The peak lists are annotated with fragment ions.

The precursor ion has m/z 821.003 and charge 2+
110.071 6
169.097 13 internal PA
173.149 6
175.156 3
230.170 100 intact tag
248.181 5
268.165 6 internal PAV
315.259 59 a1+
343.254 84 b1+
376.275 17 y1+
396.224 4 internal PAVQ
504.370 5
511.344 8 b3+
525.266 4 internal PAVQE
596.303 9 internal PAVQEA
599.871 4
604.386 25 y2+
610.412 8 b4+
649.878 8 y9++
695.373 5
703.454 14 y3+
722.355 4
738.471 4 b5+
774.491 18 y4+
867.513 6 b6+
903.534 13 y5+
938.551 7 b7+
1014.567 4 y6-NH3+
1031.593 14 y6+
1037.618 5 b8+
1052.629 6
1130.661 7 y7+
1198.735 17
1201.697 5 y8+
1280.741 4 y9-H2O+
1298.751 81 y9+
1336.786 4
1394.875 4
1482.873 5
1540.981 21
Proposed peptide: (tmt)-IPAVQEAVK(succ)K(tmt), probability 0.90
Mods: a TMT 6/10/11-plex tag on the N-terminus, succinylation on K9 and a TMT 6/10/11-plex tag on K10; Molecular formula: C69[13C]8H131N15[15N]2O21; Theoretical neutral mass: 1639.9915 Da; Intensity explained: 85%; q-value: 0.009; Precursor neutral mass: 1639.991 Da

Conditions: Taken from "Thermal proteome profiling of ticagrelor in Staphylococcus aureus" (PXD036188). The material is from Staphylococcus aureus. The sample: tmt mix: ticagrelor doses and temperatures (2D thermal proteome profiling). The enzyme used for digestion was trypsin. Acquisition instrument: Q Exactive.